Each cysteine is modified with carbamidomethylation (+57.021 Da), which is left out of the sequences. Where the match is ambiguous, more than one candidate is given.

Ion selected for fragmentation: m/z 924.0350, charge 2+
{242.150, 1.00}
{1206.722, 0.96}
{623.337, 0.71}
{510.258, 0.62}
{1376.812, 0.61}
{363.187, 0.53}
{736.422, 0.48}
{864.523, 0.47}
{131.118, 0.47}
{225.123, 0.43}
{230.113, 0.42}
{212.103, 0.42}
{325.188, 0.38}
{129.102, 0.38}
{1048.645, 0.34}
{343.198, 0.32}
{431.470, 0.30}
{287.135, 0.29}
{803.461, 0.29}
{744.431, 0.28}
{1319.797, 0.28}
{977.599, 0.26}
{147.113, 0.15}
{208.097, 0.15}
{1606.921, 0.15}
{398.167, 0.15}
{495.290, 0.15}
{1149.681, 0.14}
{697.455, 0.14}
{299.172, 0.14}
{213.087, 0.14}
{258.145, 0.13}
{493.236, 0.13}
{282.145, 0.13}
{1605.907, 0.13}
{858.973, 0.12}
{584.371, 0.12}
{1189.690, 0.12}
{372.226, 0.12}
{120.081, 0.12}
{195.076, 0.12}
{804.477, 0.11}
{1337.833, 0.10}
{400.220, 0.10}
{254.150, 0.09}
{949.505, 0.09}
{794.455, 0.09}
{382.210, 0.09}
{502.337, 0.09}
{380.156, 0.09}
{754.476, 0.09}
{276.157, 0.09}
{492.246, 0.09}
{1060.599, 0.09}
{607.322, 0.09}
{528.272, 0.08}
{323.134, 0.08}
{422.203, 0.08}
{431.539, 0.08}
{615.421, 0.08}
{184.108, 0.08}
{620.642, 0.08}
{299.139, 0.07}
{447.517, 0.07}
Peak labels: y1 = 147.113, y2 = 276.157, y3 = 363.187, y4 = 510.258, y5 = 623.337, y6 = 736.422, y7 = 864.523, y8 = 977.599, y9 = 1048.645, y10 = 1149.681, y11 = 1206.722, y12 = 1319.797, y13 = 1376.812, y15 = 1605.907, y15^2 = 803.461, b2 = 242.150, b3 = 343.198, b5 = 528.272, b13 = 1337.833, y1-H2O = 129.102, y2-H2O = 258.145, y4-H2O = 492.246, y4-NH3 = 493.236, y11-NH3 = 1189.690, y14-NH3^2 = 744.431, y15-H2O^2 = 794.455, y16-NH3^2 = 858.973, b2-NH3 = 225.123, b3-H2O = 325.188, int(QT-H2O) = 212.103, int(QT) = 230.113, int(TQG) = 287.135, int(QGL) = 299.172, int(TQGL) = 400.220, int(KILF) = 502.337, immonium F = 120.081, y15 13C = 1606.921
Rank 1: LQTQGLGTALKILFSEK (99%)
Mods: none
Elemental formula: C84H143N21O25
Precursor error: -0.5 ppm
Share of listed intensity explained: 77%
Cleavages seen: 15 of 16
Residues the ladder does not order: L1-Q2

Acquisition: The sample comes from Homo sapiens. Proteins were cut into peptides with trypsin. Fragmentation was carried out by HCD.